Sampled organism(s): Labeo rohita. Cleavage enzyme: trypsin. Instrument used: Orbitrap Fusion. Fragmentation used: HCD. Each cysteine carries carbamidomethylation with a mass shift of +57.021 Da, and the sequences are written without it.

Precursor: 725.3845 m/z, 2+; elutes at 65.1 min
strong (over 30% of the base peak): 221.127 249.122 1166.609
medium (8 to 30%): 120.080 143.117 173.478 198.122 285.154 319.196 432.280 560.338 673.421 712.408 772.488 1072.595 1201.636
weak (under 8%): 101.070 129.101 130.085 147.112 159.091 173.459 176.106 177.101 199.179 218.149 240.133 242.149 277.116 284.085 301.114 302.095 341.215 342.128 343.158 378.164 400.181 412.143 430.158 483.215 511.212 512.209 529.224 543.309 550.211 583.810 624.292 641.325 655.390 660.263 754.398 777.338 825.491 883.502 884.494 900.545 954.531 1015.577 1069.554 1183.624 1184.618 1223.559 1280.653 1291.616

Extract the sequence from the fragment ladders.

Precursor at m/z 725.3845 and 2+, hence neutral mass 1448.754 Da.

Start at 19.018 (water plus a proton) and follow the y series from the C-terminus:
y1 147.112: +128.094 = K
y2 218.149: +71.037 = A
y3 319.196: +101.047 = T
y4 432.280: +113.084 = L/I
y5 560.338: +128.058 = Q
y6 673.421: +113.083 = L/I
y7 772.488: +99.067 = V
y8 900.545: +128.057 = Q
y9 1015.577: +115.032 = D
y10 1072.595: +57.018 = G
y11 1201.636: +129.041 = E
MH+ exceeds the last y ion by 248.13, corresponding to perhaps F + T (order unknown)

The b-ion series, read from the N-terminus, with a start of 1.007 (one proton):
b2 249.122: +248.115 = perhaps F + T (order unknown)
b3 378.164: +129.042 = E
b5 550.211: +172.047 = perhaps D + G (order unknown)
b7 777.338: +227.127 = perhaps A + R, or L/I + N, or Q + V (order unknown)

Sequence with mass gaps: (248.115 Da)EGDQVLQLTAK. L stands for leucine or isoleucine, which have the same mass.

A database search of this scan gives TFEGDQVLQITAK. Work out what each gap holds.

Gap 248.115 -> TF (248.116)
Calculated mass 1448.751 Da; observed 1448.754 Da.

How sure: very strong
Ion assignments:
101.070: imm. Q
120.080: imm. F
129.101: y1-H2O
130.085: y1-NH3
147.112: y1
218.149: y2
221.127: a2
242.149: int LQ
249.122: b2
277.116: int FE
284.085: int EGD-H2O
301.114: int GDQ
302.095: int EGD
319.196: y3
341.215: int QVL
343.158: int DQV
378.164: b3
400.181: int GDQV
430.158: int EGDQ
432.280: y4
543.309: y5-NH3
550.211: b5
560.338: y5
660.263: b6-H2O
673.421: y6
772.488: y7
777.338: b7
900.545: y8
1015.577: y9
1072.595: y10
1183.624: y11-H2O
1184.618: y11-NH3
1201.636: y11